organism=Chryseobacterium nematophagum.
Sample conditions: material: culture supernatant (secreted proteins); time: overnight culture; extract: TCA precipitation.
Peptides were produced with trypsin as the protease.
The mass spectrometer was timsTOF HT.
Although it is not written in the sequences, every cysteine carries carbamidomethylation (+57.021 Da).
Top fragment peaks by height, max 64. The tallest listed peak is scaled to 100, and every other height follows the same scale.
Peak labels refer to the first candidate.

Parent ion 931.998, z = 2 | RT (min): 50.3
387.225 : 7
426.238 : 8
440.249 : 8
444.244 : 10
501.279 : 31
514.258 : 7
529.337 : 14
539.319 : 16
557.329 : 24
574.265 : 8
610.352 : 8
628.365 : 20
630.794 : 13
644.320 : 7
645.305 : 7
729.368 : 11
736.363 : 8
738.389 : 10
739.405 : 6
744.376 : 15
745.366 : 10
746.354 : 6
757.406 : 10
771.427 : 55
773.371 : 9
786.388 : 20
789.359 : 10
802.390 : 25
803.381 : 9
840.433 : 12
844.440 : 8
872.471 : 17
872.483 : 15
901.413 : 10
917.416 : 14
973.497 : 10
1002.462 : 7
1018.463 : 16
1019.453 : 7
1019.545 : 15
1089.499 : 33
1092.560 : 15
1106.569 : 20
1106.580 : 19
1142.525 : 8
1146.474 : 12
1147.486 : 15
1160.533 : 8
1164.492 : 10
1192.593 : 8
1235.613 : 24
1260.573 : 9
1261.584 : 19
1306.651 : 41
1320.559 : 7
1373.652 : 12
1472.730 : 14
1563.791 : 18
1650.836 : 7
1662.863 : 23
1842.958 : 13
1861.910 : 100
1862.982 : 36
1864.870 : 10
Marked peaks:
387.225 b4
426.238 b5-H2O
444.244 b5
529.337 a6
539.319 b6-H2O
557.329 b6
610.352 b7-H2O
628.365 b7
739.405 b8-H2O
757.406 b8
771.427 y7
844.440 b9
872.471 y8
973.497 b10-H2O
1019.545 y9
1092.560 b11
1106.569 y10
1235.613 y11
1306.651 y12
1563.791 y15
1662.863 y16
1862.982 parent
Top candidate: TVVSGIAESFTPEEVIGK
P(correct): 99%
Not ruled out: none
Theoretical neutral mass: 1861.9673 Da | Bond coverage: 10 of 17 | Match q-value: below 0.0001 | From protein: Methionine--tRNA ligase (metG, A0A3M7LAG3) | Protein positions: 612-629 | Stretches of unproven order: T1-V2, P12-K18
Looks chimeric with: NMVTGAAQMDGAILVCAATDGPM[Oxidation]PQTR/3 at m/z 931.44, with y4 501.279, b6 574.265, b7 645.305, y6 745.366, y7 802.390, y8 917.416, y9 1018.463, y10 1089.499, b12 1147.486, y11 1160.533, b13 1260.573, y12 1320.559, b14 1373.652, b15 1472.730